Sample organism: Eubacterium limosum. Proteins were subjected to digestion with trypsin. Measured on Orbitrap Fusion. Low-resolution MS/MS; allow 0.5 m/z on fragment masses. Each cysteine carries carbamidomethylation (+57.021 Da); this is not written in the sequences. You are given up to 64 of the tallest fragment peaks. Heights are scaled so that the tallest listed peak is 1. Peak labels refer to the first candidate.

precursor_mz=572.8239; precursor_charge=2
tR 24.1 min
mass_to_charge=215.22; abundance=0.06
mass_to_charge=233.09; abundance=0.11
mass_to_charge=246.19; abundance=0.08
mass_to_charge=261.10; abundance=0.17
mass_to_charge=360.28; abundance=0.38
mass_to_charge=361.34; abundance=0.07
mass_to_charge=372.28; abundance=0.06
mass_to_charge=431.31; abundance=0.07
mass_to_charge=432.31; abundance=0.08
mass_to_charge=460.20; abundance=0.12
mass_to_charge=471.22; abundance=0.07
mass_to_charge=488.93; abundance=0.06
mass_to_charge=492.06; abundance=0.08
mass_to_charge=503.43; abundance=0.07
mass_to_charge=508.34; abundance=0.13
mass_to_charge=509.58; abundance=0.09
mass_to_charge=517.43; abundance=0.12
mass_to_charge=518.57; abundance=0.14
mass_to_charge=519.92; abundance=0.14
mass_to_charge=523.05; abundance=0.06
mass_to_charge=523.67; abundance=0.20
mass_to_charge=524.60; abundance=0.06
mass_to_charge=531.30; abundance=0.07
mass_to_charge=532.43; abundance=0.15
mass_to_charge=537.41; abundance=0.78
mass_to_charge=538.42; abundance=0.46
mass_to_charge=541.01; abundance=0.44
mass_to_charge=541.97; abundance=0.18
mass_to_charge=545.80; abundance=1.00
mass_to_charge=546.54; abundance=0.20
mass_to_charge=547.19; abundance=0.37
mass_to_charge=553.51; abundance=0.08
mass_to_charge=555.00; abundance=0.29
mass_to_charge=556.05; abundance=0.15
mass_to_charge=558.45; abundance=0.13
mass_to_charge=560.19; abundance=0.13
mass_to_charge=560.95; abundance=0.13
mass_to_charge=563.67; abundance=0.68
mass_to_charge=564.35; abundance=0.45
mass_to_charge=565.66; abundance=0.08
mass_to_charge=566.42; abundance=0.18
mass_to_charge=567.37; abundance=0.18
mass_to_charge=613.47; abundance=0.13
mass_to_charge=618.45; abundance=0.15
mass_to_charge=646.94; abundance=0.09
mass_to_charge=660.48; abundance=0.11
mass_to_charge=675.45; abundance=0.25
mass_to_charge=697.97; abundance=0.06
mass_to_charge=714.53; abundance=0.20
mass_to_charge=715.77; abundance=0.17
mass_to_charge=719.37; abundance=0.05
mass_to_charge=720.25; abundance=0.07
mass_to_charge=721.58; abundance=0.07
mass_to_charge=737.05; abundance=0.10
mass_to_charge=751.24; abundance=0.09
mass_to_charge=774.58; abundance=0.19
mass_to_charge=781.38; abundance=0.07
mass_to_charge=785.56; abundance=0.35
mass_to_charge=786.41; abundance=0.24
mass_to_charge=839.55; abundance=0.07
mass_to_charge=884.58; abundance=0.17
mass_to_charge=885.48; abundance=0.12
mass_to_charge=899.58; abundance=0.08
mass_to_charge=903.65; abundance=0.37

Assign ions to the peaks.
246.19 = y2, 261.10 = b2, 360.28 = b3, 361.34 = b3 isotope, 431.31 = b4, 532.43 = b5, 563.67 = prec-H2O++, 613.47 = y7, 618.45 = a7, 714.53 = y8, 785.56 = y9, 884.58 = y10, 885.48 = y10 isotope, 899.58 = b10

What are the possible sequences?
M(ox)LVATGGPGVVK
ID confidence: very strong, 99%

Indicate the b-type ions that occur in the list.
b2, b3, b4, b5 and b10.

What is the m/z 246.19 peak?
m/z 246.19, ion y2, the last 2 residues (VK), charge 1+.